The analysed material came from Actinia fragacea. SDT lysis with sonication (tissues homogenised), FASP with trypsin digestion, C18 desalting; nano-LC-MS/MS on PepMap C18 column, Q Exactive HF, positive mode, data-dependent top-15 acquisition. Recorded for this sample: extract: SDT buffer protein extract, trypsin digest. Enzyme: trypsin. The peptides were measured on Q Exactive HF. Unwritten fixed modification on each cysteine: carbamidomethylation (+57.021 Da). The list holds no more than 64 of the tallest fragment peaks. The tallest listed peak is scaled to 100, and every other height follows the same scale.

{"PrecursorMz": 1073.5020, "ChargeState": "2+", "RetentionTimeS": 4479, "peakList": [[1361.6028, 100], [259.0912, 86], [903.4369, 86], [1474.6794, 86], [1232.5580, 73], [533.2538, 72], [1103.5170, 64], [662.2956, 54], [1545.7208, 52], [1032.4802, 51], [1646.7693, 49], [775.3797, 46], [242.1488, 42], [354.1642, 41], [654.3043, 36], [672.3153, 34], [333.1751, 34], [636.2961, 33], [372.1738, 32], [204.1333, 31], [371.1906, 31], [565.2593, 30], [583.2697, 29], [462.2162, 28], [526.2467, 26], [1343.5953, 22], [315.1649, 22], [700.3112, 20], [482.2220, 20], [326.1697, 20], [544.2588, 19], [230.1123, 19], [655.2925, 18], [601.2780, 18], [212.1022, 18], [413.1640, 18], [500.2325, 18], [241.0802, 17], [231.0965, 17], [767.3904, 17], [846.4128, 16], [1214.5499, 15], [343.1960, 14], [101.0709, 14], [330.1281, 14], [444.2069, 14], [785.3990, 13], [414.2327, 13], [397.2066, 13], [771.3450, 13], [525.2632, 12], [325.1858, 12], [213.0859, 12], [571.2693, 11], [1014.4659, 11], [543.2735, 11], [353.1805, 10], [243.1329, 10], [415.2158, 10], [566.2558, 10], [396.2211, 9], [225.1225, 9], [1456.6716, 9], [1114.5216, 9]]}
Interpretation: EELQTALEEAEGALEAEEGK (confidence 0.99)
PTMs: none
Theoretical neutral mass: 2144.9961 Da
Intensity explained: 86%
Bond coverage: 17 of 19
Protein: Myosin heavy chain, striated muscle-like isoform X1 (LOC116299520, A0A6P8IE54)
Residues: 1528-1547
Neutral mass: 2144.989 Da
Residues the ladder does not order: G19-K20
Ions assigned: 204.1333 [y2], 333.1751 [y3], 462.2162 [y4], 533.2538 [y5], 662.2956 [y6], 775.3797 [y7], 846.4128 [y8], 903.4369 [y9], 1032.4802 [y10], 1103.5170 [y11], 1232.5580 [y12], 1361.6028 [y13], 1474.6794 [y14], 1545.7208 [y15], 1646.7693 [y16], 259.0912 [b2], 372.1738 [b3], 500.2325 [b4], 601.2780 [b5], 672.3153 [b6], 785.3990 [b7], 1114.5216 [b10], 315.1649 [y3-H2O], 444.2069 [y4-H2O], 1014.4659 [y10-H2O], 1214.5499 [y12-H2O], 1343.5953 [y13-H2O], 1456.6716 [y14-H2O], 241.0802 [b2-H2O], 354.1642 [b3-H2O], 482.2220 [b4-H2O], 583.2697 [b5-H2O], 654.3043 [b6-H2O], 655.2925 [b6-NH3], 767.3904 [b7-H2O], 231.0965 [a2], 212.1022 [internal-QT-H2O], 225.1225 [internal-EL-H2O], 230.1123 [internal-QT], 242.1488 [internal-LQ], 243.1329 [internal-EL], 325.1858 [internal-LQT-H2O], 330.1281 [internal-EEA], 343.1960 [internal-LQT], 353.1805 [internal-ELQ-H2O], 371.1906 [internal-ELQ], 414.2327 [internal-LQTA], 415.2158 [internal-TALE], 101.0709 [imm(Q)]